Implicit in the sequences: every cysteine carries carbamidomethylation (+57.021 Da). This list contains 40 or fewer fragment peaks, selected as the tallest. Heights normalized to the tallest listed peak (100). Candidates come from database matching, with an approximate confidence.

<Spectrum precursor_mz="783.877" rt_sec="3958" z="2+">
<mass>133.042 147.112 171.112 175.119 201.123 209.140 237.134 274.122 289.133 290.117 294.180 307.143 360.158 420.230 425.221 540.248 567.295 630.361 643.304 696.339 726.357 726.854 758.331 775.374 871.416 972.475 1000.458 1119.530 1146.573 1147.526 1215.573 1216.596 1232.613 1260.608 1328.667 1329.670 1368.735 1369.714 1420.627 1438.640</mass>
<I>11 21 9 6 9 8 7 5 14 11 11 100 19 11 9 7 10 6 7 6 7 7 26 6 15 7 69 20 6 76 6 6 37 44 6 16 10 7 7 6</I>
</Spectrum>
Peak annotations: imm. C(cam) = 133.042 | y1 = 147.112 | a2 = 201.123 | internal-IC = 274.122 | y2-H2O = 289.133 | y2-NH3 = 290.117 | y2 = 307.143 | y3 = 420.230 | y4 = 567.295 | b5 = 643.304 | y5 = 696.339 | y11^2 = 726.357 | y11^2 M+1 = 726.854 | b6 = 758.331 | b7 = 871.416 | b8 = 1000.458 | a9 = 1119.530 | b9 = 1147.526 | a10 = 1232.613 | b10 = 1260.608 | b11 = 1420.627
Peptide candidates: {"DIEREDIEFICK": "near certain"}
Elemental formula: C67H107N17O24S
Matched intensity: 76%
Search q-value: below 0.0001
Measured neutral mass: 1565.739 Da
Order taken from the database: I2-E5

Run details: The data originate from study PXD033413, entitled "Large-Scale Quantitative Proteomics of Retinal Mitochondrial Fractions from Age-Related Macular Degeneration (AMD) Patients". Species of origin: Homo sapiens. Conditions of this sample: material: retinal pigment epithelium, organelle-enriched fraction; clinical group: early AMD (Minnesota Grading System stage 2). Protease for the digest: trypsin. MS instrument: Orbitrap Fusion Lumos.